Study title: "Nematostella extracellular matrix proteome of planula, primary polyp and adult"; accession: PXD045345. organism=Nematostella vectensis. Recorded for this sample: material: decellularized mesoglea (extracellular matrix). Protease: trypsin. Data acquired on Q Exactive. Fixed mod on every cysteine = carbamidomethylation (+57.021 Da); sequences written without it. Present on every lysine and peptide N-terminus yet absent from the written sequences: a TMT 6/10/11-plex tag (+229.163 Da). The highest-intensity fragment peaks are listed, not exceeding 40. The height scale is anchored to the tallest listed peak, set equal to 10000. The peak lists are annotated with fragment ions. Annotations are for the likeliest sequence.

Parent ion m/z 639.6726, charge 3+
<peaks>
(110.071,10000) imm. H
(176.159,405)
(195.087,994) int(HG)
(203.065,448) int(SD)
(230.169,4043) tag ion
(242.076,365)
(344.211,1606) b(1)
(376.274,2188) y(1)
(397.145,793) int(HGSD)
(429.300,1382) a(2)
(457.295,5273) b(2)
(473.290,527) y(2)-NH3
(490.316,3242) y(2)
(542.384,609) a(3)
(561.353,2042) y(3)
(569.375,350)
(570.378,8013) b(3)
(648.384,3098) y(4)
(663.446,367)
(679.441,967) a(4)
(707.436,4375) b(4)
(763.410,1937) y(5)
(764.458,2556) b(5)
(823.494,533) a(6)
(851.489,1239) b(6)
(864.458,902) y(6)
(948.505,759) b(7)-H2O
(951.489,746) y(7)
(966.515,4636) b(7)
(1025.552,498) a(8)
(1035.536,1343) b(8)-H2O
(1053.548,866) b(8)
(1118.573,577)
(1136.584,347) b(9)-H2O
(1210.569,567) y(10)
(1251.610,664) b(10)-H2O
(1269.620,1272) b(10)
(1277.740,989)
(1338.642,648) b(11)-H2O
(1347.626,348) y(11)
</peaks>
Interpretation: NIIHGSDSTDSANK (firm, 99%)
Chemical formula: C74[13C]8H135N21[15N]2O29
Error: -2.4 ppm
Backbone bonds with an ion: 13 of 13
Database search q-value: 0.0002
Protein match: nucleoside-diphosphate kinase (NEMVEDRAFT_v1g115087, A7SE67)
Location: 127-140
Protein's organism: Nematostella vectensis
Order taken from the database: none